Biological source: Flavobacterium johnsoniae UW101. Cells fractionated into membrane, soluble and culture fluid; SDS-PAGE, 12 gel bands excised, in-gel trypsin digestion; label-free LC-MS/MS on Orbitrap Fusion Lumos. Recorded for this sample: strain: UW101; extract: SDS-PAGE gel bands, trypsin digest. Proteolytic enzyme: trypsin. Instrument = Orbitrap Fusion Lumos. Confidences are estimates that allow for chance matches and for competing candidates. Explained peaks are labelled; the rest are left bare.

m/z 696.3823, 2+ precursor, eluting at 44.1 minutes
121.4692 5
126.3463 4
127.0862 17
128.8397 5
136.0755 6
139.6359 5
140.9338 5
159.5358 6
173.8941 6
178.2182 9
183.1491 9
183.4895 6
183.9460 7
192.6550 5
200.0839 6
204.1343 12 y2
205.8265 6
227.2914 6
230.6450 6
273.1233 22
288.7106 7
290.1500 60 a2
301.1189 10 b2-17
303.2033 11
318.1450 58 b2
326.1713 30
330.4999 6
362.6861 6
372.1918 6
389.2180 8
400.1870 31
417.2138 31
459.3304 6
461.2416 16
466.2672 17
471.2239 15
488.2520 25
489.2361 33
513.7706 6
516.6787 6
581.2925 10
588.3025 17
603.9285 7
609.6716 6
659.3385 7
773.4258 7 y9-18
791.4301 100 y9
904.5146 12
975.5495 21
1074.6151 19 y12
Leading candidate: [Acetyl]-M[Oxidation]KALVIGATGSTGK 50%; else [Acetyl]-M[Oxidation]KAVLIGATGSTGK 5%
The peaks leave doubt about the order of one residue pair.
Observed mass: 1390.750 Da